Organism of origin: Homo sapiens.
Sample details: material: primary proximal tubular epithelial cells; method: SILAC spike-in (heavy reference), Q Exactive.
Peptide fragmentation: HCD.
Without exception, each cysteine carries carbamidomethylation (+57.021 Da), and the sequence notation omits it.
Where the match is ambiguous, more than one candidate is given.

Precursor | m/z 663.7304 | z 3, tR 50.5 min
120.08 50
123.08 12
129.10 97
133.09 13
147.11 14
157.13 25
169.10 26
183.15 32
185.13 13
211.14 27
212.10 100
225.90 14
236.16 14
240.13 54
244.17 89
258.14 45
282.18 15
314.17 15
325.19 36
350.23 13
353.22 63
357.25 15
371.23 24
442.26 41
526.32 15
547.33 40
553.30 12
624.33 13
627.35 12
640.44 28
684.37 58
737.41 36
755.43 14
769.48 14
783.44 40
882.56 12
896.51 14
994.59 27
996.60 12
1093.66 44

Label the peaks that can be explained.
y1 = 147.11, y2 = 244.17, y3 = 357.25, y6 = 640.44, y7 = 769.48, y8 = 882.56, y9 = 996.60, y10 = 1093.66, y10^2 = 547.33, b3 = 258.14, b4 = 371.23, b5 = 442.26, b7 = 627.35, b8 = 684.37, b9 = 783.44, b10 = 896.51, b3-H2O = 240.13, b4-H2O = 353.22, b6-NH3 = 553.30, a2 = 129.10, internal IA-CO = 157.13, internal LP-CO = 183.15, internal IA = 185.13, internal LP = 211.14, internal PN = 212.10, internal LPN = 325.19, internal PNIQ[Deamidated]AV = 624.33

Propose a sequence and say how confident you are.
GVTIAQGGVLPNIQ[Deamidated]AVLLPK, 99%

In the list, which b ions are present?
b3, b4, b5, b7, b8, b9 and b10.

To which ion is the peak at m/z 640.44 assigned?
m/z 640.44 is due to y6, that is, the last 6 residues (AVLLPK), charge 1+.

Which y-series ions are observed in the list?
y1, y2, y3, y6, y7, y8, y9 and y10.

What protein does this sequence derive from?
Histone H2A type 1-A (H2AC1, Q96QV6), residues 100 to 119 (not unique: other genes encoding it, 2).